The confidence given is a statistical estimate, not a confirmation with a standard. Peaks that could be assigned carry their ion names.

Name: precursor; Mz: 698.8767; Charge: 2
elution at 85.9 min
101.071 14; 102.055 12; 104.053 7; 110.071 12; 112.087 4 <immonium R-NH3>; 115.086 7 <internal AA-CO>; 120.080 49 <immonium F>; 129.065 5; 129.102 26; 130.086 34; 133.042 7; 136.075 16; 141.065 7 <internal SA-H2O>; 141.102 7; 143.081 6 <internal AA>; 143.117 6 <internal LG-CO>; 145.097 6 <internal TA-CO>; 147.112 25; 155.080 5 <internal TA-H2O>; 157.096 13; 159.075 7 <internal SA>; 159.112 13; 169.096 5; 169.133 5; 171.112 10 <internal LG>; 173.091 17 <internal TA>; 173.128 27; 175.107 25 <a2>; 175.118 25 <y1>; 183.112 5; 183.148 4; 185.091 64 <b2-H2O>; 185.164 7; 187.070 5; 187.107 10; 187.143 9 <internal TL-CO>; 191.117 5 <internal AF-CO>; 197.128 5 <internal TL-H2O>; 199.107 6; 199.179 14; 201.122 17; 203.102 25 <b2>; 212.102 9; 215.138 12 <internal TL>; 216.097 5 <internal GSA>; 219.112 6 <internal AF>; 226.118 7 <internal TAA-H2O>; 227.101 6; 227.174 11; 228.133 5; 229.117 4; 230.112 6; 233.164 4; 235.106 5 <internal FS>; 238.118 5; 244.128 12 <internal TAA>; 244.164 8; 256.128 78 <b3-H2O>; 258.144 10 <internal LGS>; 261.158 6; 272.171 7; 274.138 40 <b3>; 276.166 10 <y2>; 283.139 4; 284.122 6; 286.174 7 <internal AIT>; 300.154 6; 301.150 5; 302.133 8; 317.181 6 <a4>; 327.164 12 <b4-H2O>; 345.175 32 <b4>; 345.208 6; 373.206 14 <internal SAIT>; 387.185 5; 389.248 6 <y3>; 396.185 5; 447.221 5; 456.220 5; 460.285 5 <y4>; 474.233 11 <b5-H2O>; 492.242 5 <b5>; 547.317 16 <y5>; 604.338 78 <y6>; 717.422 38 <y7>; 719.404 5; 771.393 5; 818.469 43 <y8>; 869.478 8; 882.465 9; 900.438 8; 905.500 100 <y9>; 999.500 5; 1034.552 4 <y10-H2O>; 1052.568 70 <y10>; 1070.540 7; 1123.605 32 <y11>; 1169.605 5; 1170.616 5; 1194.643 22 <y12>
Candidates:
* TTAAFSTLGSAITR 0.99
Modifications: none
Monoisotopic mass: 1395.7358 Da
Explained intensity: 67%
Bond coverage: 12 of 13
Species: Sparus aurata

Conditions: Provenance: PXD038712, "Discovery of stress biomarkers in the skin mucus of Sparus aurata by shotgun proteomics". The sample under study is from Sparus aurata. Experimental condition: material: skin mucus; treatment: hypoxia. The enzyme used for digestion was trypsin. The mass spectrometer used for acquisition was Q Exactive.